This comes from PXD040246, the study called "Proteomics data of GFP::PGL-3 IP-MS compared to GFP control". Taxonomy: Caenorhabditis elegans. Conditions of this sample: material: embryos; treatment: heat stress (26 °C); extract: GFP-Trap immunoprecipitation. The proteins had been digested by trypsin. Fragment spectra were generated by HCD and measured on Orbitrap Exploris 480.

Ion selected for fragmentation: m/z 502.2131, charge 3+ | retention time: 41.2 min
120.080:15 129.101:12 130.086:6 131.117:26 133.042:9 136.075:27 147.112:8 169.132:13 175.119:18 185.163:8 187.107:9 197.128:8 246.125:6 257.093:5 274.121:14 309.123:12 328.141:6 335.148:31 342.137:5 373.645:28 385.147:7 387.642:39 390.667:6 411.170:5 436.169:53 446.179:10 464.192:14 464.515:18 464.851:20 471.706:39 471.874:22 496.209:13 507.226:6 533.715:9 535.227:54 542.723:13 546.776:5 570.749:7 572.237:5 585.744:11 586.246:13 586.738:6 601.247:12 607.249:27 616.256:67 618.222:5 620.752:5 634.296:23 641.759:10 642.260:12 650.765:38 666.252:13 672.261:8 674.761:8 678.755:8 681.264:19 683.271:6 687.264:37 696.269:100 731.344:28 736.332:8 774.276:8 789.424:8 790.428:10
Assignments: [(175.119, "y1"), (335.148, "y2"), (464.192, "y3"), (535.227, "y4"), (634.296, "y5"), (731.344, "y6"), (542.723, "y9^2"), (616.256, "y10^2"), (411.170, "y10^3"), (696.269, "y11^2"), (464.515, "y11^3"), (274.121, "b2"), (774.276, "b6"), (446.179, "y3-H2O"), (533.715, "y9-H2O^2"), (607.249, "y10-H2O^2"), (687.264, "y11-H2O^2"), (246.125, "a2"), (496.209, "parent-H2O^3"), (169.132, "int PV-CO"), (187.107, "int SV"), (197.128, "int PV"), (120.080, "Imm-F"), (133.042, "Imm-C(cam)"), (464.851, "y11^3 M+1")]
Peptide: IC(cam)FSVEPVAEC(cam)R + a calcium ion in place of two protons (+37.947 Da) (site open)
Estimated confidence: 0.90